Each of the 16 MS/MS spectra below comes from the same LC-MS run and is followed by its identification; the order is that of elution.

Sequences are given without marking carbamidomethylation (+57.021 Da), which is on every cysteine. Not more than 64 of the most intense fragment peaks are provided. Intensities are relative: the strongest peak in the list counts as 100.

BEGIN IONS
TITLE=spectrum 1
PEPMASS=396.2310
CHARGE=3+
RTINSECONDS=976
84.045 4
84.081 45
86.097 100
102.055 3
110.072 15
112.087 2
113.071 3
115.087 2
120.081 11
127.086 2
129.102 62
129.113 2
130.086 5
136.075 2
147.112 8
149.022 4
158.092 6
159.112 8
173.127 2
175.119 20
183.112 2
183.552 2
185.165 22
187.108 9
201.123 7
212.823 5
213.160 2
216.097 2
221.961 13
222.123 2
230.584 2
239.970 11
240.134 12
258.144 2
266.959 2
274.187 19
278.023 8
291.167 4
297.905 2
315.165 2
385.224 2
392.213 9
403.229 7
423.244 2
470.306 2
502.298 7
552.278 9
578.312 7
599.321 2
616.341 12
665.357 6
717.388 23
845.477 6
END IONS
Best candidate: IVEKTNVEVR
Posterior probability: 99%
Calculated mass: 1185.6717 Da
Mass error: -0.5 ppm
Explained intensity: 57%
Cleavages seen: 8 of 9
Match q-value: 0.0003
Peak labels:
m/z 84.05: imm E-H2O
m/z 84.08: imm K-NH3
m/z 86.10: imm L/I
m/z 102.06: imm E
m/z 112.09: imm R-NH3
m/z 129.11: imm R
m/z 158.09: y1-NH3
m/z 175.12: y1
m/z 185.17: a2
m/z 213.16: b2
m/z 216.10: int. TN
m/z 240.13: int. EK-H2O
m/z 258.14: int. EK
m/z 274.19: y2
m/z 315.17: int. TNV
m/z 403.23: y3
m/z 423.24: y7^2+
m/z 502.30: y4
m/z 599.32: y5-NH3
m/z 616.34: y5
m/z 717.39: y6
m/z 845.48: y7

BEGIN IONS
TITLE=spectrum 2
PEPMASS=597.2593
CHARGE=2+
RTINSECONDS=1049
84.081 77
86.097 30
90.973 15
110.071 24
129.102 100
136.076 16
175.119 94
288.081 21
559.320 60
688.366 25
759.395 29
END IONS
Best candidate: DGDM[Oxidation]AETSPVR
Posterior probability: 99%
Calculated mass: 1192.5030 Da
Mass error: +0.9 ppm
Explained intensity: 47%
Cleavages seen: 5 of 10
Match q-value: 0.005
Peak labels:
m/z 175.12: y1
m/z 288.08: b3
m/z 559.32: y5
m/z 688.37: y6
m/z 759.40: y7

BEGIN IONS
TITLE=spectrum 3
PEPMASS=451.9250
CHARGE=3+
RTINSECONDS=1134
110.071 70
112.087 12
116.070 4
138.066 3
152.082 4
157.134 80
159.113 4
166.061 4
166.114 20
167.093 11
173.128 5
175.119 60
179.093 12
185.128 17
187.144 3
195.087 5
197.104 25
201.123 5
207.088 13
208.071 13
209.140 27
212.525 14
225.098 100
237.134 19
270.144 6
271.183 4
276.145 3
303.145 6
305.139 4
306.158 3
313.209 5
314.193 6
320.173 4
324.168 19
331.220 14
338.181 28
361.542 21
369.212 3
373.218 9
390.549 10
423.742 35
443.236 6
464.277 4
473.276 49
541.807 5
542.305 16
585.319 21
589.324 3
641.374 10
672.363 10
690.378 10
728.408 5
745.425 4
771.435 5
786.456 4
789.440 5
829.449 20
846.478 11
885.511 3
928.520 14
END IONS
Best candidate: ALSHVTSVVERR
Posterior probability: 99%
Calculated mass: 1352.7524 Da
Mass error: +0.5 ppm
Explained intensity: 84%
Cleavages seen: 7 of 11
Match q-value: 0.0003
Peak labels:
m/z 110.07: imm H
m/z 112.09: imm R-NH3
m/z 157.13: a2
m/z 166.11: y2^2+
m/z 173.13: int. LS-CO
m/z 175.12: y1
m/z 185.13: b2
m/z 197.10: int. SH-CO
m/z 201.12: int. LS
m/z 207.09: int. SH-H2O
m/z 209.14: int. HV-CO
m/z 225.10: int. SH
m/z 237.13: int. HV
m/z 306.16: int. SHV-H2O
m/z 313.21: y2-H2O
m/z 314.19: y2-NH3
m/z 320.17: int. LSH-H2O
m/z 324.17: int. SHV
m/z 331.22: y2
m/z 338.18: int. LSH
m/z 361.54: y9^3+
m/z 373.22: y6^2+
m/z 390.55: y10^3+
m/z 423.74: y7^2+
m/z 443.24: y3-NH3
m/z 464.28: y8-H2O^2+
m/z 473.28: y8^2+
m/z 541.81: y9^2+
m/z 542.31: y4-NH3
m/z 585.32: y10^2+
m/z 641.37: y5-NH3
m/z 728.41: y6-NH3
m/z 745.43: y6
m/z 829.45: y7-NH3
m/z 846.48: y7
m/z 928.52: y8-NH3

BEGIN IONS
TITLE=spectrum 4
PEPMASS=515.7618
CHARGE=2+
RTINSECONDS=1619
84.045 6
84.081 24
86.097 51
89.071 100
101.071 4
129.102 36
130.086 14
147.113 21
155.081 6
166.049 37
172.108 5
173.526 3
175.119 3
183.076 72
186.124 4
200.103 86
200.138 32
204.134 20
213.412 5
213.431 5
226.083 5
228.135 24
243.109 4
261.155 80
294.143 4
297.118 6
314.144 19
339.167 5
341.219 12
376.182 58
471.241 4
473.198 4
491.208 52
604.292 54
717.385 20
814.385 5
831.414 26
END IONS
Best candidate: AQNLLDDGGK
Posterior probability: 99%
Calculated mass: 1029.5091 Da
Mass error: -0.0 ppm
Explained intensity: 79%
Cleavages seen: 8 of 9
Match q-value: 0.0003
Protein match: Glucose sorbosone dehydrogenase (HYPDE_32883, N0B407)
Peak labels:
m/z 84.05: imm Q-NH3
m/z 84.08: imm K-NH3
m/z 86.10: imm L/I
m/z 101.07: imm Q
m/z 129.10: y1-H2O
m/z 130.09: y1-NH3
m/z 147.11: y1
m/z 172.11: a2
m/z 183.08: b2-NH3
m/z 186.12: y2-H2O
m/z 200.10: b2
m/z 200.14: int. NL-CO
m/z 204.13: y2
m/z 228.14: int. NL
m/z 243.11: int. QN
m/z 261.16: y3
m/z 297.12: b3-NH3
m/z 314.14: b3
m/z 341.22: int. NLL
m/z 376.18: y4
m/z 471.24: y9-H2O^2+
m/z 473.20: y5-H2O
m/z 491.21: y5
m/z 604.29: y6
m/z 814.39: y8-NH3
m/z 831.41: y8

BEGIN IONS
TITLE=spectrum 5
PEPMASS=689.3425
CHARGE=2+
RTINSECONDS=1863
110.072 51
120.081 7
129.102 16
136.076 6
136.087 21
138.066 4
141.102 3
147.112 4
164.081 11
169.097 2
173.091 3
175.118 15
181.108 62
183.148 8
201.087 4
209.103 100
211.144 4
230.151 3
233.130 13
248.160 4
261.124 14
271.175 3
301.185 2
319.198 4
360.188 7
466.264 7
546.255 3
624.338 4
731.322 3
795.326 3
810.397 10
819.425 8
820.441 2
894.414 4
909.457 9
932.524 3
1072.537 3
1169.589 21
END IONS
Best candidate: HAPYVGESAFATK
Posterior probability: 99%
Calculated mass: 1376.6725 Da
Mass error: -1.5 ppm
Explained intensity: 79%
Cleavages seen: 9 of 12
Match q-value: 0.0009
Peak labels:
m/z 110.07: imm H
m/z 120.08: imm F
m/z 129.10: y1-H2O
m/z 136.08: imm Y
m/z 141.10: int. AP-CO
m/z 147.11: y1
m/z 169.10: int. AP
m/z 173.09: int. AT
m/z 181.11: a2
m/z 209.10: b2
m/z 230.15: y2-H2O
m/z 233.13: int. PY-CO
m/z 248.16: y2
m/z 261.12: int. PY
m/z 301.19: y3-H2O
m/z 319.20: y3
m/z 466.26: y4
m/z 546.26: int. PYVGE
m/z 624.34: y6
m/z 810.40: y8
m/z 894.41: b9-H2O
m/z 909.46: y9
m/z 1072.54: y10
m/z 1169.59: y11

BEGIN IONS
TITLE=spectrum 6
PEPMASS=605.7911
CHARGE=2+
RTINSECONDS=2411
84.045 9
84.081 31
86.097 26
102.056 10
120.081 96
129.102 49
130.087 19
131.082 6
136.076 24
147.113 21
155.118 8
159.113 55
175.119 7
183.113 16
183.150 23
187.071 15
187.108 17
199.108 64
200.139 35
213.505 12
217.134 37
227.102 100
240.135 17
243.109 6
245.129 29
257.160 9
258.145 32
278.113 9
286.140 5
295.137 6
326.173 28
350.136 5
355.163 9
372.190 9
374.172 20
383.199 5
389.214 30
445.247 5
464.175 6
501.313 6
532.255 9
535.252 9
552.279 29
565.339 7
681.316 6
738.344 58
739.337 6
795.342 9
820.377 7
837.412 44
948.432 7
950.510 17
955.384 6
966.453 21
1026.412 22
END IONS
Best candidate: FPEVGEYNQK
Posterior probability: 99%
Calculated mass: 1209.5666 Da
Mass error: +0.9 ppm
Explained intensity: 72%
Cleavages seen: 8 of 9
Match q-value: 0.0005
Peak labels:
m/z 84.05: imm E-H2O
m/z 84.08: imm K-NH3
m/z 102.06: imm E
m/z 120.08: imm F
m/z 129.10: y1-H2O
m/z 130.09: y1-NH3
m/z 136.08: imm Y
m/z 147.11: y1
m/z 187.07: int. GE
m/z 199.11: int. PE-CO
m/z 217.13: a2
m/z 227.10: int. PE
m/z 243.11: int. NQ
m/z 245.13: b2
m/z 257.16: y2-H2O
m/z 258.15: y2-NH3
m/z 278.11: int. YN
m/z 286.14: int. EVG
m/z 326.17: int. PEV
m/z 350.14: int. GEY
m/z 372.19: y3-NH3
m/z 374.17: b3
m/z 389.21: y3
m/z 464.18: int. GEYN
m/z 532.26: y9^2+
m/z 535.25: y4-NH3
m/z 552.28: y4
m/z 681.32: y5
m/z 738.34: y6
m/z 820.38: y7-NH3
m/z 837.41: y7
m/z 966.45: y8

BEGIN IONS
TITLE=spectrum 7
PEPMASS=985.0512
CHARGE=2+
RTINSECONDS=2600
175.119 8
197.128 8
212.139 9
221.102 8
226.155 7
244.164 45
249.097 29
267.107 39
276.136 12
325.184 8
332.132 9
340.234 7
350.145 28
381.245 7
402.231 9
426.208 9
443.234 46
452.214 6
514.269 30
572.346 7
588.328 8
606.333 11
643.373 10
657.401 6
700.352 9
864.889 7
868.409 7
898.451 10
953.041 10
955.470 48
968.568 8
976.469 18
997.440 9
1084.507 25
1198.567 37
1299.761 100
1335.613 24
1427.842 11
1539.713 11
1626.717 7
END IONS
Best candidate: EHM[Oxidation]KKPVIAYIAGLSAPK
Posterior probability: 90%
Calculated mass: 1968.0867 Da
Mass error: +0.6 ppm
Explained intensity: 43%
Cleavages seen: 6 of 17
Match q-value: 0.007
Peak labels:
m/z 226.16: y2-H2O
m/z 244.16: y2
m/z 249.10: b2-H2O
m/z 267.11: b2
m/z 350.15: b3-CH4SO
m/z 381.25: int. PVIA
m/z 402.23: y4
m/z 606.33: b5-CH4SO
m/z 643.37: y7
m/z 953.04: prec-CH4SO^2+
m/z 1299.76: y13
m/z 1427.84: y14

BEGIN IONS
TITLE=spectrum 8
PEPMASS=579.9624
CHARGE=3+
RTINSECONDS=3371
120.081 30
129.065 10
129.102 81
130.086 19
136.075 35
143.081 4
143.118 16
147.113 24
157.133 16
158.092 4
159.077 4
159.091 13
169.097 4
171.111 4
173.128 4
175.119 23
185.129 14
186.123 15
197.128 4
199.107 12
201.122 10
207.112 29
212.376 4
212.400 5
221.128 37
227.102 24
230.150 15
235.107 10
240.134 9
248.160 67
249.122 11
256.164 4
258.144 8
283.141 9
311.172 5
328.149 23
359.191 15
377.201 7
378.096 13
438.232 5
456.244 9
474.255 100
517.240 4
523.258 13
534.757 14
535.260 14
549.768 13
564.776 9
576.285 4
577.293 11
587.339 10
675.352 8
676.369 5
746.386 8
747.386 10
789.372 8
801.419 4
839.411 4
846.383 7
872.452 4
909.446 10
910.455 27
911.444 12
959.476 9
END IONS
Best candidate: AGISFGKDDM[Oxidation]LIPETK
Posterior probability: 90%
Calculated mass: 1736.8655 Da
Mass error: -0.1 ppm
Explained intensity: 46%
Cleavages seen: 6 of 15
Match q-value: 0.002
Protein match: DNA-directed RNA polymerase subunit beta' (rpoC, A0A1I7ND08)
Peak labels:
m/z 120.08: imm F
m/z 129.07: b2
m/z 129.10: y1-H2O
m/z 130.09: y1-NH3
m/z 147.11: y1
m/z 230.15: y2-H2O
m/z 240.13: int. GIS-H2O
m/z 248.16: y2
m/z 258.14: int. GIS
m/z 311.17: b4-H2O
m/z 328.15: int. PET
m/z 359.19: y3-H2O
m/z 377.20: y3
m/z 378.10: int. DDM[Oxidation]
m/z 456.24: y4-H2O
m/z 474.26: y4
m/z 587.34: y5

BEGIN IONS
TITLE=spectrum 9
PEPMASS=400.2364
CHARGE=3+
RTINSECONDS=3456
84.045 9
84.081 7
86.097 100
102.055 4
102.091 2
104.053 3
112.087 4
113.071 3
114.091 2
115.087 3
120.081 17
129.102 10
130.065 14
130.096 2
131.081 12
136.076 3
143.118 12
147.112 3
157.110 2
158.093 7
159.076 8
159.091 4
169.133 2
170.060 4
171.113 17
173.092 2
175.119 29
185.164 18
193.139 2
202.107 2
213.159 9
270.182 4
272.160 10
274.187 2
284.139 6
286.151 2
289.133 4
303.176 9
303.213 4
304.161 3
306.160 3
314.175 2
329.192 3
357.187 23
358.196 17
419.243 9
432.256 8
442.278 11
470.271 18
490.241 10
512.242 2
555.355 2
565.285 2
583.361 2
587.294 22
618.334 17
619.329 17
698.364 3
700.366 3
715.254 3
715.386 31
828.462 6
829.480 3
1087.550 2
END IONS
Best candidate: TGLVLPWERK
Posterior probability: 99%
Calculated mass: 1197.6870 Da
Mass error: +0.3 ppm
Explained intensity: 44%
Cleavages seen: 8 of 9
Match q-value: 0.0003
Protein match: SH3-like domain-containing protein (SAMN04488557_3436, A0A1I7NTL8)
Peak labels:
m/z 84.05: imm E-H2O
m/z 84.08: imm K-NH3
m/z 86.10: imm L/I
m/z 102.06: imm E
m/z 112.09: imm R-NH3
m/z 129.10: y1-H2O
m/z 131.08: a2
m/z 147.11: y1
m/z 159.08: b2
m/z 159.09: imm W
m/z 270.18: int. GLV
m/z 272.16: b3
m/z 303.21: y2
m/z 358.20: y5^2+
m/z 432.26: y3
m/z 618.33: y4
m/z 698.36: y5-NH3
m/z 715.39: y5
m/z 828.46: y6

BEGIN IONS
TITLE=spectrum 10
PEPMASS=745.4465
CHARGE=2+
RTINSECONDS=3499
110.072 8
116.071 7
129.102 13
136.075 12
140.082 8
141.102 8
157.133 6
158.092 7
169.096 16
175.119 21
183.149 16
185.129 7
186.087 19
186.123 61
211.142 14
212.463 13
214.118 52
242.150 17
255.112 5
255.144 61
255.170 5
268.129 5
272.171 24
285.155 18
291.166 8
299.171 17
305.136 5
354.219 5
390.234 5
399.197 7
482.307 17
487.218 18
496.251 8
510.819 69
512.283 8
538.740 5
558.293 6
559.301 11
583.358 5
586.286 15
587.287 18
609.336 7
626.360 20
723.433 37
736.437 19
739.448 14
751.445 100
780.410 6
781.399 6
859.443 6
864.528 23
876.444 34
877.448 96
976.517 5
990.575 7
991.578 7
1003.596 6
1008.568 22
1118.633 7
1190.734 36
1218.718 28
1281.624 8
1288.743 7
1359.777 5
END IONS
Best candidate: IAGLDRIPATPLPR
Posterior probability: 99%
Calculated mass: 1488.8776 Da
Mass error: +0.5 ppm
Explained intensity: 46%
Cleavages seen: 9 of 13
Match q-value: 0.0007
Protein match: Phenylalanine--tRNA ligase beta subunit (pheT, A0A1I7MU44)
Peak labels:
m/z 141.10: int. PA-CO
m/z 157.13: a2
m/z 158.09: y1-NH3
m/z 169.10: int. PA
m/z 175.12: y1
m/z 183.15: int. IP-CO
m/z 185.13: b2
m/z 211.14: int. IP
m/z 242.15: b3
m/z 255.14: y2-NH3
m/z 272.17: y2
m/z 482.31: y4
m/z 510.82: y9^2+
m/z 583.36: y5
m/z 609.34: b6-NH3
m/z 626.36: b6
m/z 736.44: prec-H2O^2+
m/z 739.45: b7
m/z 751.45: y7
m/z 864.53: y8
m/z 990.58: b10-H2O
m/z 991.58: b10-H2O isotope
m/z 1003.60: y9-NH3
m/z 1118.63: y10-NH3
m/z 1218.72: b12
m/z 1288.74: y12-NH3
m/z 1359.78: y13-NH3

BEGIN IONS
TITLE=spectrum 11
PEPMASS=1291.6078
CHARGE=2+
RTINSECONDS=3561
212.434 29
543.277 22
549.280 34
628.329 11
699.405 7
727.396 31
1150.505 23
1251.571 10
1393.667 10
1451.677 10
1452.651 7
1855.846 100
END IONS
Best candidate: LAKGEEVPCFSLTGPTSGSDAATMR
Posterior probability: 90%
Calculated mass: 2581.2152 Da
Mass error: -5.5 ppm
Explained intensity: 43%
Cleavages seen: 6 of 24
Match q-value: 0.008
Peak labels:
m/z 549.28: y5
m/z 628.33: b6
m/z 699.41: a7
m/z 727.40: b7
m/z 1150.51: y12
m/z 1251.57: y13
m/z 1451.68: y15

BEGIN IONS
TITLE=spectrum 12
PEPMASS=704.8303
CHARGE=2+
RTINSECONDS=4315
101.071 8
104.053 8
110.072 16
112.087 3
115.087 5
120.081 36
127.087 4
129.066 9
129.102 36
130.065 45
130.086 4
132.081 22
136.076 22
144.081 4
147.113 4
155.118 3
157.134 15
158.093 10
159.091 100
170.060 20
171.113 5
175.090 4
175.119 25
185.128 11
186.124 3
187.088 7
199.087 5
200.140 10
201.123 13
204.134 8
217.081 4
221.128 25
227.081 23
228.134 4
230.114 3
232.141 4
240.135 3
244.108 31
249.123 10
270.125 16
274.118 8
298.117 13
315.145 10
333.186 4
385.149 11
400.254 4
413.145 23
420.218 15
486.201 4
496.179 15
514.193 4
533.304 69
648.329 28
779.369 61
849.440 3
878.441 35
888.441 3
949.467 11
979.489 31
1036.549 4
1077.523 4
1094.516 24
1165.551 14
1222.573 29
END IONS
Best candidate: WGADTVMDLSTGR
Posterior probability: 99%
Calculated mass: 1407.6453 Da
Mass error: +0.6 ppm
Explained intensity: 53%
Cleavages seen: 12 of 12
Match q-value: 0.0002
Peak labels:
m/z 101.07: int. GA-CO
m/z 104.05: imm M
m/z 112.09: imm R-NH3
m/z 129.07: int. GA
m/z 158.09: y1-NH3
m/z 159.09: imm W
m/z 175.12: y1
m/z 201.12: int. TV
m/z 217.08: int. DT
m/z 232.14: y2
m/z 244.11: b2
m/z 315.15: b3
m/z 333.19: y3
m/z 420.22: y4
m/z 533.30: y5
m/z 648.33: y6
m/z 779.37: y7
m/z 878.44: y8
m/z 979.49: y9
m/z 1094.52: y10
m/z 1165.55: y11
m/z 1222.57: y12

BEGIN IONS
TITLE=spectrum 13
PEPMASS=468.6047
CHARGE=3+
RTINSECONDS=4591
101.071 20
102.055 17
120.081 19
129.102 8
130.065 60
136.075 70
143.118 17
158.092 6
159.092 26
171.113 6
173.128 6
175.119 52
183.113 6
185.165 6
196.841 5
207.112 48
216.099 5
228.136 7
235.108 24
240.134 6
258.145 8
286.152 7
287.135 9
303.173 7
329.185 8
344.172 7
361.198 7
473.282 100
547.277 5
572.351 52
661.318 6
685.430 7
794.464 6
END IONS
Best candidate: AYLSGLNIVGLQR
Posterior probability: 99%
Calculated mass: 1402.7932 Da
Mass error: -0.7 ppm
Explained intensity: 68%
Cleavages seen: 6 of 12
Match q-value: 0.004
Peak labels:
m/z 101.07: imm Q
m/z 136.08: imm Y
m/z 143.12: int. GL-CO
m/z 158.09: y1-NH3
m/z 171.11: int. GL
m/z 175.12: y1
m/z 207.11: a2
m/z 228.14: int. LN
m/z 235.11: b2
m/z 240.13: int. LSG-H2O
m/z 258.15: int. LSG
m/z 286.15: y2-NH3
m/z 303.17: y2
m/z 473.28: y4
m/z 572.35: y5
m/z 685.43: y6

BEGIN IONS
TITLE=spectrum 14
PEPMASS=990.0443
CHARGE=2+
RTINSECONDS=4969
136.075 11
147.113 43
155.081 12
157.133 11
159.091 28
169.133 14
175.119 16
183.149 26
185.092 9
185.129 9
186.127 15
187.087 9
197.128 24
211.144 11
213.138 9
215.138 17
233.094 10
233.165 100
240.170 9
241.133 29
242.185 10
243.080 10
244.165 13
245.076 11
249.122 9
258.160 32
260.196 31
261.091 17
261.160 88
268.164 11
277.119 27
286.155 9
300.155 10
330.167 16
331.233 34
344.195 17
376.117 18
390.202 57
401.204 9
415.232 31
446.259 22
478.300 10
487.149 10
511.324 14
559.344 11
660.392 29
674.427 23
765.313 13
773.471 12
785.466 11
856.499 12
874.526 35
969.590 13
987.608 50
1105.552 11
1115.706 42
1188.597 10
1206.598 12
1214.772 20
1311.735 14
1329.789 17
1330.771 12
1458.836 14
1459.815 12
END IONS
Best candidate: LFEMEDVKLTITLDALK
Posterior probability: 99%
Calculated mass: 1978.0697 Da
Mass error: +2.2 ppm
Explained intensity: 67%
Cleavages seen: 15 of 16
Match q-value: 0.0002
Protein match: ATP-dependent Clp protease ATP-binding subunit ClpX (clpX, N0B361)
Peak labels:
m/z 147.11: y1
m/z 157.13: int. AL-CO
m/z 185.13: int. AL
m/z 197.13: int. LT-H2O
m/z 215.14: int. LT
m/z 233.09: int. EM-CO
m/z 233.17: a2
m/z 242.19: y2-H2O
m/z 243.08: int. EM-H2O
m/z 245.08: int. ED
m/z 249.12: int. FE-CO
m/z 260.20: y2
m/z 261.09: int. EM
m/z 261.16: b2
m/z 277.12: int. FE
m/z 300.16: int. LDA
m/z 330.17: int. TLD
m/z 331.23: y3
m/z 376.12: int. MED
m/z 390.20: b3
m/z 401.20: int. TLDA
m/z 446.26: y4
m/z 559.34: y5
m/z 660.39: y6
m/z 765.31: b6
m/z 773.47: y7
m/z 874.53: y8
m/z 969.59: y9-H2O
m/z 987.61: y9
m/z 1105.55: b9
m/z 1115.71: y10
m/z 1188.60: b10-H2O
m/z 1206.60: b10
m/z 1214.77: y11
m/z 1329.79: y12
m/z 1458.84: y13

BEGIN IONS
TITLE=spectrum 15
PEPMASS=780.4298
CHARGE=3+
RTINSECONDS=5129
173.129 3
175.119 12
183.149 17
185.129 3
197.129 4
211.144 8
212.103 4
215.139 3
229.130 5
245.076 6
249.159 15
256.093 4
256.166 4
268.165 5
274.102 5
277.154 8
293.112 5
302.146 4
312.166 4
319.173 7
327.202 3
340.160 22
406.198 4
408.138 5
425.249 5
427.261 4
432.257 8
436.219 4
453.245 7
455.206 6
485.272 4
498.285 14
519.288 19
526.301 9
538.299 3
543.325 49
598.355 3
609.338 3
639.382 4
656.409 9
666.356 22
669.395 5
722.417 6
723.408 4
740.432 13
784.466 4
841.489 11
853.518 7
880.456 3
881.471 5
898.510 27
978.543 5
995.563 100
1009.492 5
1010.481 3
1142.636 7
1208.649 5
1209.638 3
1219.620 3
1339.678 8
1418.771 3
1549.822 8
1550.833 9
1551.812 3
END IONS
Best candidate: LTAAQLAALASDAFPGGQIPSALR
Posterior probability: 99%
Calculated mass: 2338.2645 Da
Mass error: +1.3 ppm
Explained intensity: 66%
Cleavages seen: 14 of 23
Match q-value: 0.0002
Peak labels:
m/z 175.12: y1
m/z 183.15: int. IP-CO
m/z 185.13: int. LA
m/z 197.13: b2-H2O
m/z 211.14: int. IP
m/z 212.10: int. PGG
m/z 215.14: b2
m/z 256.09: int. ASD-H2O
m/z 256.17: int. LAA
m/z 268.17: b3-H2O
m/z 274.10: int. ASD
m/z 327.20: int. AALA
m/z 340.16: int. PGGQ
m/z 453.25: int. PGGQI
m/z 485.27: b5
m/z 498.29: y10^2+
m/z 526.30: y5-NH3
m/z 543.33: y5
m/z 598.36: b6
m/z 639.38: y6-NH3
m/z 656.41: y6
m/z 669.40: b7
m/z 722.42: b8-H2O
m/z 723.41: b8-NH3
m/z 740.43: b8
m/z 784.47: y7
m/z 841.49: y8
m/z 853.52: b9
m/z 898.51: y9
m/z 978.54: y10-NH3
m/z 995.56: y10
m/z 1142.64: y11

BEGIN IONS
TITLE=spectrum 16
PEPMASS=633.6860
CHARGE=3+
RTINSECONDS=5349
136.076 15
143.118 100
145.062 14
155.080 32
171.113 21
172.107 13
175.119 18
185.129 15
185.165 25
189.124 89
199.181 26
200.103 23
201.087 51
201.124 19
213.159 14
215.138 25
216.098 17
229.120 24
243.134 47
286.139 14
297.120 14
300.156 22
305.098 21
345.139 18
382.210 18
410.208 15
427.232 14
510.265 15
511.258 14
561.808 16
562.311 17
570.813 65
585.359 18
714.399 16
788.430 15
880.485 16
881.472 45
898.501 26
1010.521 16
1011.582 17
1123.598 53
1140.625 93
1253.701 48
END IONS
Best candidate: QANITKELIEIISGAEAV
Posterior probability: 90%
Calculated mass: 1898.0361 Da
Mass error: +0.1 ppm
Explained intensity: 68%
Cleavages seen: 7 of 17
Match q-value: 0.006
Protein match: ATP synthase gamma chain (atpG, A0A1I7NTF7)
Peak labels:
m/z 145.06: int. SG
m/z 171.11: y2-H2O
m/z 172.11: a2
m/z 189.12: y2
m/z 200.10: b2
m/z 201.09: int. AE
m/z 201.12: int. IS
m/z 215.14: int. IT
m/z 216.10: int. SGA
m/z 243.13: int. EL
m/z 297.12: b3-NH3
m/z 300.16: y3-H2O
m/z 345.14: int. SGAE
m/z 410.21: b4-NH3
m/z 427.23: b4
m/z 510.27: b5-H2O
m/z 511.26: b5-NH3
m/z 561.81: b10-H2O^2+
m/z 562.31: b10-NH3^2+
m/z 570.81: b10^2+
m/z 880.49: b8-H2O
m/z 881.47: b8-NH3
m/z 898.50: b8
m/z 1011.58: b9
m/z 1123.60: b10-NH3
m/z 1140.63: b10
m/z 1253.70: b11

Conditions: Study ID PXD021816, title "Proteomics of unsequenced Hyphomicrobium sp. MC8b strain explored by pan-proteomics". The sample was sourced from Hyphomicrobium sp. MC8b. The sample: strain: MC8b; material: cells; medium: mineral minimal medium; time: exponential phase; genome: PRJEB40967. Peptides were produced with trypsin as the protease. The mass spectrometer was Q Exactive HF.